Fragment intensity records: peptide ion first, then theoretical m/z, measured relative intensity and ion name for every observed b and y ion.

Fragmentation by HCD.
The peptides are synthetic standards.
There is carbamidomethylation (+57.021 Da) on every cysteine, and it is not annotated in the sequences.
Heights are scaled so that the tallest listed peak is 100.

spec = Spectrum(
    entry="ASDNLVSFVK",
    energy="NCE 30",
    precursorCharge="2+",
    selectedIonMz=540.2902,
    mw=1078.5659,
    masses=np.array([147.11, 159.08, 246.18, 274.10, 388.15, 393.25, 480.28, 501.23, 579.35, 692.43, 806.48, 834.40, 921.50, 1008.54]),
    heights=np.array([45, 36, 19, 7, 9, 13, 73, 13, 100, 30, 29, 5, 47, 14]),
    ann=["y_1", "b_2", "y_2", "b_3", "b_4", "y_3", "y_4", "b_5", "y_5", "y_6", "y_7", "b_8", "y_8", "y_9"]
)

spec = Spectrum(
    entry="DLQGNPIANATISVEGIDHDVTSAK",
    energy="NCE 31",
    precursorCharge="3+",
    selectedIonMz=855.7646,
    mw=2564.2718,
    masses=np.array([147.11, 218.15, 229.12, 305.18, 357.18, 379.20, 406.23, 414.20, 493.25, 505.30, 521.76, 528.24, 620.33, 625.29, 635.82, 679.33, 735.88, 757.38, 786.40, 809.42, 821.92, 872.41, 878.94, 914.46, 971.00, 985.49, 1019.53, 1042.52, 1105.06, 1171.56, 1270.63, 1357.66, 1394.73, 1470.74, 1571.79, 1642.83, 1756.87, 1827.91]),
    heights=np.array([24, 6, 63, 19, 30, 12, 29, 24, 5, 19, 9, 12, 19, 7, 6, 21, 12, 51, 10, 5, 7, 40, 27, 39, 9, 11, 99, 67, 10, 58, 26, 100, 6, 35, 28, 10, 13, 11]),
    ann=["y_1", "y_2", "b_2", "y_3", "b_3", "y_7 2+", "y_4", "b_4", "y_9 2+", "y_5", "y_10 2+", "b_5", "y_6", "b_6", "y_12 2+", "y_13 2+", "y_14 2+", "y_7", "y_15 2+", "b_8", "y_16 2+", "y_8", "y_17 2+", "y_18 2+", "y_19 2+", "y_9", "y_20 2+", "y_10", "y_22 2+", "y_11", "y_12", "y_13", "b_14", "y_14", "y_15", "y_16", "y_17", "y_18"]
)

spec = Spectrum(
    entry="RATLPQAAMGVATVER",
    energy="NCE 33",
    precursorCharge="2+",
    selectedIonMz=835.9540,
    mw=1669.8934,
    masses=np.array([175.12, 304.16, 329.19, 403.23, 405.24, 442.28, 470.76, 499.27, 504.28, 548.80, 575.31, 584.32, 615.32, 667.39, 684.38, 731.40, 738.43, 809.46, 862.45, 933.48, 940.50, 997.52, 1004.52, 1096.59, 1167.63, 1229.63, 1268.68, 1342.71, 1367.75, 1443.76, 1496.79, 1514.80]),
    heights=np.array([100, 6, 8, 3, 11, 23, 5, 20, 10, 7, 14, 8, 9, 6, 4, 6, 11, 14, 10, 8, 12, 13, 12, 12, 10, 37, 11, 5, 6, 6, 28, 18]),
    ann=["y_1", "y_2", "b_3", "y_3", "b_8 2+", "b_4", "b_9 2+", "b_10 2+", "y_4", "b_11 2+", "y_5", "b_12 2+", "y_12 2+", "b_6", "b_14 2+", "y_7", "b_7", "b_8", "y_8", "y_9", "b_9", "b_10", "y_10", "b_11", "b_12", "y_12", "b_13", "y_13", "b_14", "y_14", "b_15", "y_15"]
)

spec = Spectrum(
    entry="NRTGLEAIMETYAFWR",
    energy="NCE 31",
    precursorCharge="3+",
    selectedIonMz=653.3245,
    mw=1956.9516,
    masses=np.array([175.12, 361.20, 371.70, 508.27, 558.28, 579.30, 671.35, 742.37, 742.38, 765.38, 843.41, 844.41, 855.47, 972.46, 986.51, 1103.50, 1115.55]),
    heights=np.array([30, 12, 18, 24, 6, 30, 28, 100, 100, 5, 37, 17, 54, 35, 12, 30, 9]),
    ann=["y_1", "y_2", "b_7 2+", "y_3", "b_10 2+", "y_4", "b_6", "y_5", "b_7", "y_12 2+", "y_6", "y_14 2+", "b_8", "y_7", "b_9", "y_8", "b_10"]
)

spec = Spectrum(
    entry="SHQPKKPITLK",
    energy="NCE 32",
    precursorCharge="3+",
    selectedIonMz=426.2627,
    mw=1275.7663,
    masses=np.array([147.11, 225.10, 260.20, 286.19, 350.24, 353.16, 353.70, 361.24, 402.23, 414.29, 458.77, 462.82, 474.33, 565.84, 571.38, 578.30, 699.48, 706.40, 827.57, 924.62]),
    heights=np.array([33, 100, 11, 38, 3, 42, 11, 30, 2, 1, 1, 10, 10, 1, 57, 3, 7, 4, 3, 1]),
    ann=["y_1", "b_2", "y_2", "y_5 2+", "y_6 2+", "b_3", "b_6 2+", "y_3", "b_7 2+", "y_7 2+", "b_8 2+", "y_8 2+", "y_4", "b_10 2+", "y_5", "b_5", "y_6", "b_6", "y_7", "y_8"]
)

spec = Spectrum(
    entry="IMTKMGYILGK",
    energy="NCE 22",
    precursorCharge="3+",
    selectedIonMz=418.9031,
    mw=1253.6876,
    masses=np.array([147.11, 159.11, 204.13, 215.65, 237.64, 245.13, 297.19, 303.16, 317.22, 331.67, 346.18, 391.22, 430.30, 455.26, 469.75, 505.79, 526.29, 571.31, 593.37, 605.31, 650.39, 662.34, 781.43, 825.40, 909.52, 938.48, 1010.57]),
    heights=np.array([2, 1, 5, 1, 1, 7, 1, 1, 6, 1, 1, 1, 3, 9, 1, 77, 1, 100, 1, 1, 7, 1, 15, 3, 2, 1, 1]),
    ann=["y_1", "y_3 2+", "y_2", "y_4 2+", "b_4 2+", "b_2", "y_5 2+", "b_5 2+", "y_3", "b_6 2+", "b_3", "y_7 2+", "y_4", "y_8 2+", "b_8 2+", "y_9 2+", "b_9 2+", "y_10 2+", "y_5", "b_5", "y_6", "b_6", "y_7", "b_7", "y_8", "b_8", "y_9"]
)